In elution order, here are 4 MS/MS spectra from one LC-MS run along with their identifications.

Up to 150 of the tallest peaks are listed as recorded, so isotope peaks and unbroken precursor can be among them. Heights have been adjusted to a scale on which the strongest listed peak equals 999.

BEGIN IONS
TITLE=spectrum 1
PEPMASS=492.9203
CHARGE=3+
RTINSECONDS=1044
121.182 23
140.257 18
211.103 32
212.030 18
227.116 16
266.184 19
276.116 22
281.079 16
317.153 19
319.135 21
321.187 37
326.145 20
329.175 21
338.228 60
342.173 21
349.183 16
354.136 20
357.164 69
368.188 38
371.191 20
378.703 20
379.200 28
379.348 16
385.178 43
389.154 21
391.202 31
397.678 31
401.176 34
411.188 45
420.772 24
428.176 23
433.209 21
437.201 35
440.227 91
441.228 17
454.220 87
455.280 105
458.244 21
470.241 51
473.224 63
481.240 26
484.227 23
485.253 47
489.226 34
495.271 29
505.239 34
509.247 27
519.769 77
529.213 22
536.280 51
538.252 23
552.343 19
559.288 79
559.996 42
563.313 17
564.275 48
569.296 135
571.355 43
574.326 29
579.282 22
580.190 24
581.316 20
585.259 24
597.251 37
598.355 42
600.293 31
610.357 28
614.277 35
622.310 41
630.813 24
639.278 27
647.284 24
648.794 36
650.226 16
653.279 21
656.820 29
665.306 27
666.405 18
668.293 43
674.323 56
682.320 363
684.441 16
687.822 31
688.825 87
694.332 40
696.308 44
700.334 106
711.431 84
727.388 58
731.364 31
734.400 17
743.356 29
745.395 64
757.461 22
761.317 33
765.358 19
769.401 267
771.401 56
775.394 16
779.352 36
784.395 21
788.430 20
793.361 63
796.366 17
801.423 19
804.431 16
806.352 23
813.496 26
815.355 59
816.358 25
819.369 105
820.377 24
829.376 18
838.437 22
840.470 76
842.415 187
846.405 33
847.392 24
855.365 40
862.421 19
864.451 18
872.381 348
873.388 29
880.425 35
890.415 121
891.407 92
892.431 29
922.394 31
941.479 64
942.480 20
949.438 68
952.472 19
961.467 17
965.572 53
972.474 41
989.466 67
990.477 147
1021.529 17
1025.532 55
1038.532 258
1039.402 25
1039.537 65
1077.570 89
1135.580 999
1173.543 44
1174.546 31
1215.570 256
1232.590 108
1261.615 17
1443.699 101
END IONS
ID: LNNPPVC[Carbamidomethyl]IDHAVK, probability 90%
Mass error: -11.1 ppm; Organism: Periconia digitata
Annotation: [(569.30, "y5"), (842.42, "y7 +C[Carbamidomethyl]I"), (941.48, "y8 +V"), (1038.53, "y9 +P"), (519.77, "y9^2"), (1135.58, "y10 +P"), (379.20, "y10^3"), (342.17, "b3 +LNN"), (536.28, "b5 +PP"), (559.29, "y10-H2O^2"), (1232.59, "y11-NH3"), (211.10, "b2-NH3"), (656.82, "b12-H2O^2"), (326.15, "int. NNP"), (470.24, "int. PVC[Carbamidomethyl]I"), (682.32, "int. PPVC[Carbamidomethyl]ID"), (942.48, "y8 13C"), (1039.54, "y9 13C")]

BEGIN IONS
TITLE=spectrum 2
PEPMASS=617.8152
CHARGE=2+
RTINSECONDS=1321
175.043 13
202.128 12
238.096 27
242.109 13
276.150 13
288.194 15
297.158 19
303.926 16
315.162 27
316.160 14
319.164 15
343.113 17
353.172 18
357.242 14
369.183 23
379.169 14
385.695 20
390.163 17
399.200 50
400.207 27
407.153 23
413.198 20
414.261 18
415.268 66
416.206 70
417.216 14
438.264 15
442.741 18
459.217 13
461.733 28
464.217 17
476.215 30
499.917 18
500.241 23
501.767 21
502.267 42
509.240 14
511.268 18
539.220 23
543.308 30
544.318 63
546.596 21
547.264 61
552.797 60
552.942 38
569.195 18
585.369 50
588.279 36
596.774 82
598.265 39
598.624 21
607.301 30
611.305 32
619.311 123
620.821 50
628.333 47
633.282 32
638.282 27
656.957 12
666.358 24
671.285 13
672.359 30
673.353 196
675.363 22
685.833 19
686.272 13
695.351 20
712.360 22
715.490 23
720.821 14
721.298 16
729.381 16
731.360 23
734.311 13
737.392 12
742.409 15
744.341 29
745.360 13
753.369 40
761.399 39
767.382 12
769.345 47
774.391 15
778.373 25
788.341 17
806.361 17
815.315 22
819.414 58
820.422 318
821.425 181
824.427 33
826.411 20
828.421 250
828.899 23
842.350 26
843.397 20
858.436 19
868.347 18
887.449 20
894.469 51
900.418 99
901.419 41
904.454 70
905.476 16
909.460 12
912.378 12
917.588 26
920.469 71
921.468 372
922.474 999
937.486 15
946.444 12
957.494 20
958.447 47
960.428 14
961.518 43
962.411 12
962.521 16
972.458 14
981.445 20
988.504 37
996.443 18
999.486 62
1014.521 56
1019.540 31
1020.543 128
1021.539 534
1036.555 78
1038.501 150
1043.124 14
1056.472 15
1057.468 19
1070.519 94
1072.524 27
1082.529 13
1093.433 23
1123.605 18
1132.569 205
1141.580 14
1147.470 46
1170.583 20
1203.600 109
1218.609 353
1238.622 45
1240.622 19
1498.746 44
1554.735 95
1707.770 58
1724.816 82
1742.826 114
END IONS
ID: NTVTFEEGPIK, probability 90%
Mass error: -6.7 ppm; Organism: Periconia digitata
Annotation: [(357.24, "y3 +PIK"), (414.26, "y4 +G"), (543.31, "y5 +E"), (672.36, "y6 +E"), (819.41, "y7 +F"), (920.47, "y8 +T"), (1019.54, "y9 +V"), (315.16, "b3 +NTV"), (416.21, "b4 +T"), (501.77, "y9-NH3^2"), (297.16, "b3-H2O"), (1070.52, "b10-H2O")]

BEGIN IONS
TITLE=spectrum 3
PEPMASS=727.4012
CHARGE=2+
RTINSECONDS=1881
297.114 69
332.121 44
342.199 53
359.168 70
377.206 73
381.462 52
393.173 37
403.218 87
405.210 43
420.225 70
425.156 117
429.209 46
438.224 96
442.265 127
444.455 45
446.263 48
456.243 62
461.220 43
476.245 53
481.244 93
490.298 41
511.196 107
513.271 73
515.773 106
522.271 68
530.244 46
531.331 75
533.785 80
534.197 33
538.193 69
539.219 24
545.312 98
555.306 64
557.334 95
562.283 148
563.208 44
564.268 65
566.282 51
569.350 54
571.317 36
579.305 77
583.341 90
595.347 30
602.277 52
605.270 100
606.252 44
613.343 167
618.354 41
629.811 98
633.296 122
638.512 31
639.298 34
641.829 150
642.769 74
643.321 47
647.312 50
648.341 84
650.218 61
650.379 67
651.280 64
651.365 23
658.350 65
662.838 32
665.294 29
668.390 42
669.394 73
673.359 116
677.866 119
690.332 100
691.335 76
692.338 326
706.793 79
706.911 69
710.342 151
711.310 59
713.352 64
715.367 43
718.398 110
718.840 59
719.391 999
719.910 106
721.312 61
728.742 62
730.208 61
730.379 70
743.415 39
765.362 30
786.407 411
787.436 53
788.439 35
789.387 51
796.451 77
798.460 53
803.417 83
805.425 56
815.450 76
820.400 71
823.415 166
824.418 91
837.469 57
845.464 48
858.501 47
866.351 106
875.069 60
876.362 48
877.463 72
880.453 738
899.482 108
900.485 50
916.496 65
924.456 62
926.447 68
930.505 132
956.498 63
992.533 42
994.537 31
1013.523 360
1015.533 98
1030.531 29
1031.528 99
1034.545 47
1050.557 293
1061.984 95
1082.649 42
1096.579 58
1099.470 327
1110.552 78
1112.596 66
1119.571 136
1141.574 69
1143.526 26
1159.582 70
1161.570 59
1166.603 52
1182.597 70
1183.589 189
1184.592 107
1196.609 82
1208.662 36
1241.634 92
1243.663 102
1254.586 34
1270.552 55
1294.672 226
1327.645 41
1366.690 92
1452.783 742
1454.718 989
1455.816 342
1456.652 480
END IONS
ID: VLEVNLGASPADLR, probability 90%
Mass error: -4.0 ppm; Organism: Periconia digitata
Annotation: [(571.32, "y5"), (658.35, "y6 +S"), (786.41, "y8 +GA"), (899.48, "y9 +L"), (1013.52, "y10 +N"), (1112.60, "y11 +V"), (1241.63, "y12 +E"), (677.87, "y13^2 +L"), (342.20, "b3 +VLE"), (555.31, "b5 +VN"), (668.39, "b6 +L"), (796.45, "b8 +GA"), (1166.60, "b12"), (650.38, "b6-H2O"), (651.37, "b6-NH3"), (1034.55, "b11-NH3"), (718.40, "parent-H2O^2"), (900.49, "y9 13C")]

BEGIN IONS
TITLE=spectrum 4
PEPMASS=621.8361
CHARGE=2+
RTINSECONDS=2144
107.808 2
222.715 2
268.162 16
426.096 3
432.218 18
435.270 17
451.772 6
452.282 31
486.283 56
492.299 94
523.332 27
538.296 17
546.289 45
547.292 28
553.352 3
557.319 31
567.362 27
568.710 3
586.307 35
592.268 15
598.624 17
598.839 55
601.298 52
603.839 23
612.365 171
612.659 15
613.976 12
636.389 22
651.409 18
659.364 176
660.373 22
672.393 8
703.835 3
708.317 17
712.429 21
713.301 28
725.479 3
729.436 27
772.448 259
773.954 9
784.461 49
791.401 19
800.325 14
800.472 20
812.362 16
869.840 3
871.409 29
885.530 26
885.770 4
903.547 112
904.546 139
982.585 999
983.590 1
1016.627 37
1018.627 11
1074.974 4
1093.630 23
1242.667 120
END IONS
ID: MEPIILELER, probability 99%
Mass error: -9.1 ppm; Organism: Periconia digitata
Annotation: [(546.29, "y4"), (659.36, "y5 +L"), (772.45, "y6 +I"), (885.53, "y7 +I"), (982.59, "y8 +P"), (1242.67, "parent"), (547.29, "y4 13C"), (660.37, "y5 13C"), (983.59, "y8 13C")]

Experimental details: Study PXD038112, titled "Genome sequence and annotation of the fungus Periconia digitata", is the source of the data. Species sampled: Periconia digitata. Proteomic data were generated to support genome annotation of the fungus Periconia digitata, grown in several liquid media. Mycelium proteins were extracted sequentially with different buffers and analysed by LC-MS/MS. Sample details: strain: Y3 (CNCM I-4278); material: mycelium. Proteins were digested with trypsin. Measurements were performed with timsTOF Pro as the instrument.